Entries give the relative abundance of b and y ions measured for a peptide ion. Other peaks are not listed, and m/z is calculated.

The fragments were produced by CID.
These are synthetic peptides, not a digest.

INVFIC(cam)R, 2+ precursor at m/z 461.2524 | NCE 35
175.1190 3 y1
228.1343 61 b2
298.1547 1 y4++
327.2027 34 b3
335.1496 14 y2
347.6889 5 y5++
404.7104 3 y6++
448.2337 45 y3
474.2711 6 b4
587.3552 5 b5
595.3021 100 y4
694.3705 86 y5
747.3858 2 b6
808.4134 12 y6

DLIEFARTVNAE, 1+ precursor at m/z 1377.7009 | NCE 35
432.2089 1 y4
471.2449 1 b4
533.2566 1 y5
618.3134 1 b5
689.3505 3 b6
689.3577 3 y6
760.3948 2 y7
845.4516 6 b7
907.4632 23 y8
946.4993 2 b8
1036.5059 2 y9
1045.5676 2 b9
1149.5898 3 y10
1159.6106 8 b10
1230.6477 10 b11
1262.6740 100 y11

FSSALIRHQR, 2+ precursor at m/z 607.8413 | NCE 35
175.1190 16 y1
235.1077 8 b2
303.1775 28 y2
322.1397 3 b3
355.2144 3 y5++
388.2267 3 b7++
393.1768 6 b4
411.7565 13 y6++
440.2365 88 y3
447.2750 16 y7++
490.7910 18 y8++
506.2609 16 b5
520.7855 30 b9++
534.3071 19 y9++
596.3375 16 y4
619.3450 6 b6
709.4216 8 y5
775.4461 60 b7
822.5057 5 y6
893.5428 2 y7
912.5050 39 b8
980.5748 3 y8
1040.5636 100 b9
1067.6068 4 y9

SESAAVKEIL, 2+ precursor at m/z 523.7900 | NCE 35
217.0819 21 b2
245.1860 9 y2
301.1996 1 y5++
304.1139 6 b3
337.1794 1 b7++
372.2367 3 y7++
374.2286 6 y3
375.1510 8 b4
401.7007 3 b8++
415.7527 4 y8++
446.1881 19 b5
458.2427 89 b9++
480.2740 4 y9++
502.3235 57 y4
545.2566 26 b6
601.3920 31 y5
672.4291 21 y6
673.3515 12 b7
743.4662 10 y7
802.3941 34 b8
830.4982 50 y8
915.4782 100 b9
959.5408 1 y9